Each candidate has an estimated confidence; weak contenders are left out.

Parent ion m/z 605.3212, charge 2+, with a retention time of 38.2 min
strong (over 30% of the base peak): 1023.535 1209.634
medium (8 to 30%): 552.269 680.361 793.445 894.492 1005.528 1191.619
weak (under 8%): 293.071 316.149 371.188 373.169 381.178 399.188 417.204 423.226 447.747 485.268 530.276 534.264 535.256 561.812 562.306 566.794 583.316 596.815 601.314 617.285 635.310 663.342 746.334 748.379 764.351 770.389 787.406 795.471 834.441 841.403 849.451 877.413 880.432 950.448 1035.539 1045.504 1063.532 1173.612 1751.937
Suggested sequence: SVETLKEM(diox)IK
Certainty: 90%
Could also be: nothing close
Modified residues: dioxidation on M8; Elemental formula: C51H92N12O19S; Calculated mass: 1208.6322 Da; Precursor error: -3.6 ppm; Share of listed intensity explained: 83%; Stretches of unproven order: none
Fragment ions:
y3: 423.226
y4: 552.269
y5: 680.361
y6: 793.445
y7: 894.492
y7++: 447.747
y8: 1023.535
y9++: 561.812
b3: 316.149
b5: 530.276
b7: 787.406
b8: 950.448
b9: 1063.532
y4-H2O: 534.264
y5-NH3: 663.342
y8-H2O: 1005.528
b4-H2O: 399.188
b7-NH3: 770.389
a9: 1035.539
p-NH3++: 596.815
p: 1209.634

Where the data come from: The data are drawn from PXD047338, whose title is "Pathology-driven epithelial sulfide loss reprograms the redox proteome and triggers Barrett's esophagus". The sample was sourced from Homo sapiens. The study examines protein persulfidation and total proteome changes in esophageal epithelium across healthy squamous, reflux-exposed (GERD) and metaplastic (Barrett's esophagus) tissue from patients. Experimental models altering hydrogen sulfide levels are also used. Peptides were produced with trypsin as the protease. Instrument used: timsTOF Pro 2.